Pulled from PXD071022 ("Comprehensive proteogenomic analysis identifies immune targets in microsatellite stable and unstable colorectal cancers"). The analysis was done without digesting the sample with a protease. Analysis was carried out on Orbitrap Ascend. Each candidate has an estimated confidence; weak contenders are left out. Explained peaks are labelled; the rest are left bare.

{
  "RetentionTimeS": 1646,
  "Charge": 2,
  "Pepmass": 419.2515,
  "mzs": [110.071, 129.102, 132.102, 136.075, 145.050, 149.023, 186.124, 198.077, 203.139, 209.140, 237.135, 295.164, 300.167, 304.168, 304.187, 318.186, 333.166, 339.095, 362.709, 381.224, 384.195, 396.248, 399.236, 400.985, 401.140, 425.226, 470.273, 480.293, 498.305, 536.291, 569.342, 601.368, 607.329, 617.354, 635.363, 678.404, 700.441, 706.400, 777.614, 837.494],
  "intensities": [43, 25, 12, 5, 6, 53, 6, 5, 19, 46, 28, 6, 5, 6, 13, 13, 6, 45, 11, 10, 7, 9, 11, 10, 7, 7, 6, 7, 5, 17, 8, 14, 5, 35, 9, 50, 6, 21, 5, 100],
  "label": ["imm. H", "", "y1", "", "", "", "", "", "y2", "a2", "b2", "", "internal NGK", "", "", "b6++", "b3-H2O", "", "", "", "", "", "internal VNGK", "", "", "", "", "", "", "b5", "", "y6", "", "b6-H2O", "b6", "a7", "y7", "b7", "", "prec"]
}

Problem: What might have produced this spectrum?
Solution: HVNGKVAL (near certain, 99%)

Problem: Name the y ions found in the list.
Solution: y1, y2, y6 and y7.

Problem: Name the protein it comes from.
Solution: 15-hydroxyprostaglandin dehydrogenase [NAD(+)] (HPGD, P15428), residues 2 to 9.

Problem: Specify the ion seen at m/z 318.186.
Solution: The annotation at m/z 318.186 is b6++, which stands for the first 6 residues (HVNGKV), charge 2+.

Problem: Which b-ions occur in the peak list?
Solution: b2, b5, b6 and b7.